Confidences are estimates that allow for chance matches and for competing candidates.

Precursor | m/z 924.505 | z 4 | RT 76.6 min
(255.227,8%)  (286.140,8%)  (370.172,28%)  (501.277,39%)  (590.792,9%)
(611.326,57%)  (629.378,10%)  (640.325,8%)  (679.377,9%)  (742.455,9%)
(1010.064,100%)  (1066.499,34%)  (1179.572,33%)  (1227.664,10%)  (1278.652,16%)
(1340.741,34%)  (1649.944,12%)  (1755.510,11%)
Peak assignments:
m/z 501.277: y5
m/z 629.378: y6 +K
m/z 742.455: y7 +L
m/z 1227.664: y12
m/z 1340.741: y13 +I
m/z 1649.944: y16 +PLV
m/z 1010.064: y20^2
m/z 611.326: b5
m/z 1066.499: b9
m/z 1179.572: b10 +I
m/z 1278.652: b11 +V
m/z 286.140: GVE internal
m/z 370.172: PTGN internal
Best candidate: HLFNVPDDQIVGVEIPTGNPLVIDLDAALKPTGAR 0.90
Formula: C166H268N44O51
Calculated monoisotopic mass: 3693.9730 Da
Share of listed intensity explained: 90%
Backbone bonds with an ion: 11 of 34
Protein match: 2,3-bisphosphoglycerate-dependent phosphoglycerate mutase (gpmA, B8GYN6)
Observed mass: 3693.991 Da

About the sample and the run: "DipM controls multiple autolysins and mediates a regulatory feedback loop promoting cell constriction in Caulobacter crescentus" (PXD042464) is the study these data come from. The biological material was derived from Caulobacter vibrioides. Formaldehyde-crosslinked cells grown in M2G with xylose were lysed (French press, Triton X-100), anti-FLAG magnetic bead pull-down, on-bead trypsin digestion, C18 cleanup, LC-MS/MS on Q Exactive Plus. Proteins were subjected to digestion with trypsin. The instrument was Q Exactive Plus, and the fragmentation method was HCD.